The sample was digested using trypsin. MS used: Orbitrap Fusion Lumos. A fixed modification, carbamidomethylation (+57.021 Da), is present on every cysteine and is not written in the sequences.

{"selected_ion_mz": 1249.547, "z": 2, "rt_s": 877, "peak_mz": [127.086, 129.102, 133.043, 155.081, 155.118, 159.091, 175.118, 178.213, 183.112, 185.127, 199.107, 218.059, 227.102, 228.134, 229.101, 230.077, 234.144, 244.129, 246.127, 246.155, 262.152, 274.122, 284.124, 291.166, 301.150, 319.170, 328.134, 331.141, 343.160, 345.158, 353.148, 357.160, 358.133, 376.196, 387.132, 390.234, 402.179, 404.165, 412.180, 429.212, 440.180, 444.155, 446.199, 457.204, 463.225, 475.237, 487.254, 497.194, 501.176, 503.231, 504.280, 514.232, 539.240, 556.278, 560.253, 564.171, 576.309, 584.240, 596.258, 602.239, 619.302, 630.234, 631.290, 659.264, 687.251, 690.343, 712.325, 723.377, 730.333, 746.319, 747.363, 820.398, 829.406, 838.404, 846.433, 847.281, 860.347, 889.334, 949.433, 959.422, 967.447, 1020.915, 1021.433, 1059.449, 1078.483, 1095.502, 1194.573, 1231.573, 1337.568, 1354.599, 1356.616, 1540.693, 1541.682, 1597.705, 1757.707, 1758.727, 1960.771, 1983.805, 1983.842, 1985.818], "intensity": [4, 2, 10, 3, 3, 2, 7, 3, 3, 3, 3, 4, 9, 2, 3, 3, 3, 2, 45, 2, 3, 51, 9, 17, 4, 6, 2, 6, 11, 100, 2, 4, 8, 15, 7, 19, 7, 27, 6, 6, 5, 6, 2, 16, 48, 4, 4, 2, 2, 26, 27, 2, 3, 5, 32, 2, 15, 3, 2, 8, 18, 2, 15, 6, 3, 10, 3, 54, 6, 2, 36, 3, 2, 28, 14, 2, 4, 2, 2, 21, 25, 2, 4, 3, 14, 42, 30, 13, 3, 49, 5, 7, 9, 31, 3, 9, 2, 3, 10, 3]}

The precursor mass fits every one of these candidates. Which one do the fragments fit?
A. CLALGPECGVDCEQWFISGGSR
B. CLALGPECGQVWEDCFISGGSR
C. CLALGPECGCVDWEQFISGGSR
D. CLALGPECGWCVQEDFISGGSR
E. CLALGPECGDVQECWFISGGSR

Candidate D. Matched b and y ions per candidate: 14 for A, 14 for B, 14 for C, 18 for D and 14 for E.

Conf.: very high, 99%
Fragment assignments: 127.09 [int. GP-CO], 133.04 [a1], 155.08 [int. GP], 159.09 [immonium W], 175.12 [y1], 185.13 [int. LA], 199.11 [int. PE-CO], 218.06 [int. CG], 227.10 [int. PE], 228.13 [int. VQ], 246.13 [a2], 262.15 [y2], 274.12 [b2], 284.12 [int. GPE], 319.17 [y3], 345.16 [b3], 376.20 [y4], 387.13 [int. PEC], 444.16 [int. GPEC], 446.20 [y5-NH3], 463.23 [y5], 564.17 [int. CGWC], 576.31 [y6], 630.23 [int. PECGW], 723.38 [y7], 820.40 [y8-H2O], 838.40 [y8], 949.43 [y9-H2O], 967.45 [y9], 1020.92 [y18^2+], 1078.48 [y10-NH3], 1095.50 [y10], 1194.57 [y11], 1337.57 [y12-NH3], 1354.60 [y12], 1540.69 [y13], 1597.71 [y14], 1983.84 [y17]